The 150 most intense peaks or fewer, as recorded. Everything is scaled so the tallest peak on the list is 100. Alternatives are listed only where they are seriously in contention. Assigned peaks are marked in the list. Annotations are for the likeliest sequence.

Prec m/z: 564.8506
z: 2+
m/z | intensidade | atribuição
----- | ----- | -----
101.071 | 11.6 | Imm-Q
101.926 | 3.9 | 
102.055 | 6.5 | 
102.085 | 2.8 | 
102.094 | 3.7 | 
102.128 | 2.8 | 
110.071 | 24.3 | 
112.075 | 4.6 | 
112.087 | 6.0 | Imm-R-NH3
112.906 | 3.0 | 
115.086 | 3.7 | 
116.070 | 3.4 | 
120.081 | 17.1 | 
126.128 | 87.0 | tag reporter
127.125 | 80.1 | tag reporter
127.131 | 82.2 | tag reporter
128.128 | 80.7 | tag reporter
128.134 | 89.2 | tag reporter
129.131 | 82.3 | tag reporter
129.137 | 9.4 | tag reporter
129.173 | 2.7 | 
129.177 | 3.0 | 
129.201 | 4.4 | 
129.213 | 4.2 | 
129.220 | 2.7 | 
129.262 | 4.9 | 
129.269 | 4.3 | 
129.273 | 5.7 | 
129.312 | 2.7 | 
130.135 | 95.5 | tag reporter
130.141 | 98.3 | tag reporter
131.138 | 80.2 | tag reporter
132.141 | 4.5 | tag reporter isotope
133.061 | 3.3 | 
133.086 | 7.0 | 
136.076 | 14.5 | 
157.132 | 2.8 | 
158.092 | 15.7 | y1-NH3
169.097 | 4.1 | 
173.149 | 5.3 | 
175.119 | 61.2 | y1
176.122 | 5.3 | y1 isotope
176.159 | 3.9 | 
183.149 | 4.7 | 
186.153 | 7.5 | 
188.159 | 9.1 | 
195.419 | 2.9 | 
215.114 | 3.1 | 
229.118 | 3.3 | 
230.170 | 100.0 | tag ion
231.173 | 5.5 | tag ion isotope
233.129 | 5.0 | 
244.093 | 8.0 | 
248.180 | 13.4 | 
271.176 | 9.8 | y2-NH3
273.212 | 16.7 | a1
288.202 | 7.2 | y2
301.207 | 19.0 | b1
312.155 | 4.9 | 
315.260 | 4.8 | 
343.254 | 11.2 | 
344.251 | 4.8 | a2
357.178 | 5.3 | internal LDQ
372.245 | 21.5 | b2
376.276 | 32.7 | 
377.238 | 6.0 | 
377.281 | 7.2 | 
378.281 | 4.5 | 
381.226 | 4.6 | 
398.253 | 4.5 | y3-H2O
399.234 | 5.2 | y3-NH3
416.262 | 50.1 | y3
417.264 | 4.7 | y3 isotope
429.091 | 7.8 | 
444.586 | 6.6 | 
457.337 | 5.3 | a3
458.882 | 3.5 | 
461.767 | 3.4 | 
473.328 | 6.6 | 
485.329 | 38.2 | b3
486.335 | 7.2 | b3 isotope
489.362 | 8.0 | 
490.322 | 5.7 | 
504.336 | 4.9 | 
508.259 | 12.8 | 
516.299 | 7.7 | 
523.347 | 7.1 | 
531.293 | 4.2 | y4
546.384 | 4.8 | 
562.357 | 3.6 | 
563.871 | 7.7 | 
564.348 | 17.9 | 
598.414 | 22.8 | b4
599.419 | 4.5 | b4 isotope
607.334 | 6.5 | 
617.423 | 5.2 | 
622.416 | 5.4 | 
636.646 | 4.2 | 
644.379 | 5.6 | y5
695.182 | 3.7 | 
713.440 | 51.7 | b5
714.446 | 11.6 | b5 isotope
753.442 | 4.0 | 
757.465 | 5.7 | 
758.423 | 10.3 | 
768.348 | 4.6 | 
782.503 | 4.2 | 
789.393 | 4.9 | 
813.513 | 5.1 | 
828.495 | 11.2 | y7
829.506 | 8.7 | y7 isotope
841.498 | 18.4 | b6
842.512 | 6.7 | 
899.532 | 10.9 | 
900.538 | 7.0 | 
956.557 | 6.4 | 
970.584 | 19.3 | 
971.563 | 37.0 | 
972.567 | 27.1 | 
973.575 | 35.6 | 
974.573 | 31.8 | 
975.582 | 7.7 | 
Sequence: [+229.1629]-AALLDQIR 99%
Molecular formula: C47[13C]4H90N13[15N]O14 | Calculated monoisotopic mass: 1127.6865 Da | Explained intensity: 67% | Bond coverage: 7 of 7 | Observed mass: 1127.687 Da | Order not fixed by the main ion series: none

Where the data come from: Source species: Rattus norvegicus. The sample: strain: INS-1E; material: cell lysate; medium: Krebs-Ringer bicarbonate HEPES buffer; multiplexed conditions: high glucose 16.7 mM and low glucose 2.5 mM at 5, 30 and 60 min. enzyme=trypsin. The experiment used LTQ Orbitrap Elite as its mass spectrometer.